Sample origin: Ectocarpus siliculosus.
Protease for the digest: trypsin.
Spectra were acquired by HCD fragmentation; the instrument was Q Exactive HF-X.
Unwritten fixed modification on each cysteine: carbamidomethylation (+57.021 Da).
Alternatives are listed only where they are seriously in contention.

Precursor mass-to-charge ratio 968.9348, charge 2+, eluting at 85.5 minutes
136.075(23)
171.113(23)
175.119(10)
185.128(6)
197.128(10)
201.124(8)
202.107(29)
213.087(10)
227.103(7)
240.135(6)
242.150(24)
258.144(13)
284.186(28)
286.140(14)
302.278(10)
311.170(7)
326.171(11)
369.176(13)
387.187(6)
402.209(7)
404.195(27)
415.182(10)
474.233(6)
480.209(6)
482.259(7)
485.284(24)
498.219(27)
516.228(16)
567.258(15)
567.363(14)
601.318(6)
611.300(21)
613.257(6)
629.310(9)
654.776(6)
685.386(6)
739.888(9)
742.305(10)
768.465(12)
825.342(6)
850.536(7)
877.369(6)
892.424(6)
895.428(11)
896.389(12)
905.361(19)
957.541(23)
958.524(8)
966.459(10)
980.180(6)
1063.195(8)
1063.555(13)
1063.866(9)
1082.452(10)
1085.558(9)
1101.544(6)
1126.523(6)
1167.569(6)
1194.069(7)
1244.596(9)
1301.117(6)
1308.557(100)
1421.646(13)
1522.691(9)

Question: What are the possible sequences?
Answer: N(deam)GIETLPEWAEEYPCK
Confidence in the match: very strong

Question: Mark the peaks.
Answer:
136.075,immonium Y
171.113,internal GI
227.103,internal PE
258.144,a3+
286.140,b3+
387.187,a4+
404.195,y3+
415.182,b4+
498.219,b5-H2O+
516.228,b5+
567.258,y4+
601.318,a6+
611.300,b6-H2O+
613.257,internal PEWAE
629.310,b6+
654.776,y10++
742.305,internal PEWAEE
825.342,y6+
896.389,y7+
1082.452,y8+
1308.557,y10+
1421.646,y11+
1522.691,y12+

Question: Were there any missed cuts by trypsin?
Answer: No, none.